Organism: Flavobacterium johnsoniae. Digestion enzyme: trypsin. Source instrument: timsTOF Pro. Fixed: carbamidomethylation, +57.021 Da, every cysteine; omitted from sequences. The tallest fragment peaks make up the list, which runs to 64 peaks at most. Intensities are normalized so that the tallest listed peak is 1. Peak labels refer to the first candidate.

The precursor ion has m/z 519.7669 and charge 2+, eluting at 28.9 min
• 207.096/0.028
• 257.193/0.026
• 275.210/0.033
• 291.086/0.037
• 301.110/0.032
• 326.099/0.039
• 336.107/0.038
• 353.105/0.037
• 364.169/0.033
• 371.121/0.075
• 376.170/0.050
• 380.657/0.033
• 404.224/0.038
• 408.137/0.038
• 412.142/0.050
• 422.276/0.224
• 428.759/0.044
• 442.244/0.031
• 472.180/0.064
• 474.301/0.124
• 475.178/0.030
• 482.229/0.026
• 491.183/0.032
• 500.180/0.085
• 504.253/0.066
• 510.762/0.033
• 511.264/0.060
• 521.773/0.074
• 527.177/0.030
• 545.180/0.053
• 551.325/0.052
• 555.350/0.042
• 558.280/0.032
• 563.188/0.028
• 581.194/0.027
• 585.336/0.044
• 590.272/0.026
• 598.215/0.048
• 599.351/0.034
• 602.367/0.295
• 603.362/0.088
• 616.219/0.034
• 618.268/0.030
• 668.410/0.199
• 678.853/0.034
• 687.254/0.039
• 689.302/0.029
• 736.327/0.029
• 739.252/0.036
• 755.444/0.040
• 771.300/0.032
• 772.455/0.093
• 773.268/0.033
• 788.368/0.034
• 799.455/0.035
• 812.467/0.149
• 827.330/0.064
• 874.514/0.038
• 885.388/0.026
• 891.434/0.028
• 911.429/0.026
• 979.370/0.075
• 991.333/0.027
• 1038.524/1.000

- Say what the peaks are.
  275.210 = y2, 422.276 = y3, 668.410 = y5, 755.444 = y6, 812.467 = y7, 371.121 = b4, 353.105 = b4-H2O, 500.180 = b5-H2O, 510.762 = p-H2O++, 1038.524 = p

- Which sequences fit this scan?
  (-17.03)-QDGSFVFKK
Assignment confidence: secure, 99%